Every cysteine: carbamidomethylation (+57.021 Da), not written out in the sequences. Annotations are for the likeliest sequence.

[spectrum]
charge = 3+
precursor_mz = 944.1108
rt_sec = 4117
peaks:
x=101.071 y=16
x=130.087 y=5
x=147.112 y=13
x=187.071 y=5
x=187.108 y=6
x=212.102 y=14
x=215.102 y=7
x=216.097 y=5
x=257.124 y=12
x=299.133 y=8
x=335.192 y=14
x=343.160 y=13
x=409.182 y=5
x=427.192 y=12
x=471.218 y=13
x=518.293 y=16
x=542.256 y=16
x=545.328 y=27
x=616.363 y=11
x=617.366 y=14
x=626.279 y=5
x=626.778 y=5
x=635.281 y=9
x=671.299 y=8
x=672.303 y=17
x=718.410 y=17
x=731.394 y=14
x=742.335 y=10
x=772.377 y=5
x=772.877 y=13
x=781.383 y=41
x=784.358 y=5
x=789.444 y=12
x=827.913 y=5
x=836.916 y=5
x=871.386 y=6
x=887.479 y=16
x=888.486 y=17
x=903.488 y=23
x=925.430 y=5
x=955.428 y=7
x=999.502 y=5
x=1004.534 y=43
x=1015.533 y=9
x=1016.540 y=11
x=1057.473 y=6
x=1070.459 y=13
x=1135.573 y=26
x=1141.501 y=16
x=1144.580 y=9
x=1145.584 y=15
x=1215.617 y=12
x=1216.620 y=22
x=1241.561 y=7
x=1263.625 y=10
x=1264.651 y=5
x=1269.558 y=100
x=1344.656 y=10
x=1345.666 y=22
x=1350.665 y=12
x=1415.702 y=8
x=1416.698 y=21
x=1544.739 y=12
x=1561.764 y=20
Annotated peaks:
mz,ion
101.071,imm Q
130.087,y1-NH3
147.112,y1
187.071,int. GE
187.108,int. VS
212.102,int. PN
216.097,b3
299.133,int. PNS
427.192,int. QPNS
518.293,y5
617.366,y6
626.279,b12-H2O 2+
626.778,b12-H2O 2+ 13C
635.281,b12 2+
672.303,b7
718.410,y7
772.377,y15-H2O 2+
772.877,y15-NH3 2+
781.383,y15 2+
789.444,y8
903.488,y9
955.428,b9
1004.534,y10
1070.459,b10
1135.573,y11
1141.501,b11
1241.561,a12
1263.625,y12
1269.558,b12
1350.665,y13
1544.739,y15-NH3
1561.764,y15
Proposed peptide: GTGEGNRPWDAQPNSQMTNATVSNAVK
Conf.: 0.99
Molecular formula: C116H184N38O43S | Mass error: +0.2 ppm | Bond coverage: 16 of 26 | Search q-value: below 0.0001 | Observed mass: 2829.311 Da
Probable second peptide in the scan: DVQQAEAEQGVDAPISTK [z=2] - b2 215.102, y3 335.192, b3 343.160, b4 471.218, b5 542.256, y5 545.328, y6 616.363, b6 671.299, y7 731.394, b7 742.335, y9 887.479, y10 1015.533, y11 1144.580, y12 1215.617, y13 1344.656, y14 1415.702

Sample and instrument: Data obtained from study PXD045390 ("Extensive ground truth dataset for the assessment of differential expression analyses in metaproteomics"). The protein sample was treated with trypsin for digestion. Acquisition details: instrument Orbitrap Exploris 480, fragmentation HCD.